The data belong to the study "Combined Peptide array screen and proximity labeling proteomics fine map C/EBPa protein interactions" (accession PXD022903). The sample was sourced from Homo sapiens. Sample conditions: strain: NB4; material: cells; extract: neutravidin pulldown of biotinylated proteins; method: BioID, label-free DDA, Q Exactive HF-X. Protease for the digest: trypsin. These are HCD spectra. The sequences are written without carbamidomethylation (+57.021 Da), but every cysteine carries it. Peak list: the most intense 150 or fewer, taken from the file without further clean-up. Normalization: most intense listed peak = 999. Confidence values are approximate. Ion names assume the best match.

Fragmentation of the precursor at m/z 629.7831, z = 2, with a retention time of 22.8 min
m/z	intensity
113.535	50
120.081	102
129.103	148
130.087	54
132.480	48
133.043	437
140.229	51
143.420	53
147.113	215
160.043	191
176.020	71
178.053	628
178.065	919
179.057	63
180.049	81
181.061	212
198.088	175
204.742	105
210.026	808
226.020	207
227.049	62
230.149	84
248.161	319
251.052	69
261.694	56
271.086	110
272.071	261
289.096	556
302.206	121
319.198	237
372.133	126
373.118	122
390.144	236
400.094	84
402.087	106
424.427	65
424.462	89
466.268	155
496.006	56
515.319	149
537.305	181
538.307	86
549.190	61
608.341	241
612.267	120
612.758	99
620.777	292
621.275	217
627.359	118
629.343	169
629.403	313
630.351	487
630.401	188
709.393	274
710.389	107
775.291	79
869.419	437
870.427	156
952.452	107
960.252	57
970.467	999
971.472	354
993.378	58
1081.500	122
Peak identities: 120.081 imm. F | 129.103 y1-H2O | 130.087 y1-NH3 | 133.043 a1 | 147.113 y1 | 230.149 y2-H2O | 248.161 y2 | 271.086 b2-H2O | 272.071 b2-NH3 | 289.096 b2 | 319.198 y3 | 372.133 b3-H2O | 373.118 b3-NH3 | 390.144 b3 | 466.268 y4 | 537.305 y5 | 538.307 y5 isotope | 608.341 y6 | 620.777 p-H2O(2+) | 621.275 p-H2O(2+) isotope | 709.393 y7 | 775.291 b7-H2O | 869.419 y8 | 870.427 y8 isotope | 952.452 y9-H2O | 970.467 y9 | 971.472 y9 isotope | 1081.500 y10-NH3
Match: CQTCTAAFATK
Probability correct: 99%
Mods: only the fixed ones
Molecular formula: C51H83N15O18S2
Calculated mass: 1257.5482 Da
Mass error: +2.7 ppm
Explained intensity: 52%
Backbone bonds with an ion: 9 of 10
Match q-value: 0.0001
Protein: Vascular endothelial zinc finger 1 (VEZF1, Q14119)
Species: Homo sapiens
Measured neutral mass: 1257.552 Da